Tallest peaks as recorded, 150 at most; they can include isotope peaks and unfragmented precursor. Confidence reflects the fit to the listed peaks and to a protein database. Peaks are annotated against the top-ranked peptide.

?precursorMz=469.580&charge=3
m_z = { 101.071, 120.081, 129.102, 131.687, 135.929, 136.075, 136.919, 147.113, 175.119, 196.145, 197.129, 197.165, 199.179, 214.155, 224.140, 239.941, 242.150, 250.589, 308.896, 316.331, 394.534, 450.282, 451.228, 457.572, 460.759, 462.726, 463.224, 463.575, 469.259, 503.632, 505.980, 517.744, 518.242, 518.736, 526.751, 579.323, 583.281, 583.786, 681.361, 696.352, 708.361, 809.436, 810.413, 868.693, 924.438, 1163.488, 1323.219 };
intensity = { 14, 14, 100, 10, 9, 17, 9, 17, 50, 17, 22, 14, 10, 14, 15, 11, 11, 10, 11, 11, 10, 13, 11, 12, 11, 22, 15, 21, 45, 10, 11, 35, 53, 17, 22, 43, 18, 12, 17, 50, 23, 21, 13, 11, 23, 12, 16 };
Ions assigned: 175.12 [y1] | 450.28 [y3] | 579.32 [y4] | 708.36 [y5] | 924.44 [y7] | 462.73 [y7++] | 526.75 [y8++] | 242.15 [b2] | 517.74 [y8-H2O++] | 518.24 [y8-NH3++] | 224.14 [b2-H2O] | 681.36 [b6-H2O] | 101.07 [a1] | 214.16 [a2] | 463.58 [prec-H2O+++] | 120.08 [immonium F] | 463.22 [y7++ isotope]
Candidates:
- QLIQSEEEFKR (99%)
Elemental formula: C61H99N17O21
Calculated monoisotopic mass: 1405.7201 Da
Bond coverage: 7 of 10
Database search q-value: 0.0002
Neutral mass: 1405.718 Da
Order taken from the database: Q1-L2, S5-E6, F9-K10

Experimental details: Species in the dataset: Escherichia coli and Bacillus subtilis subsp. subtilis 6051-HGW. Benchmark for protein-based stable isotope probing: Escherichia coli and Bacillus subtilis pure cultures were grown to saturation labeling with glucose in which 0 to 10% was replaced by single-carbon labeled 13C2 glucose (eight levels, triplicate cultures). Proteomes were measured to test algorithms estimating 13C content of peptides. Conditions of this sample: strain: ATCC 6051; material: cells; medium: Bacillus minimal medium with glucose; treatment: glucose-2-13C labeling; dose: 0% 13C2 glucose (natural abundance). The proteins underwent trypsin digestion. Precursors were fragmented using HCD; instrument: Q Exactive Plus.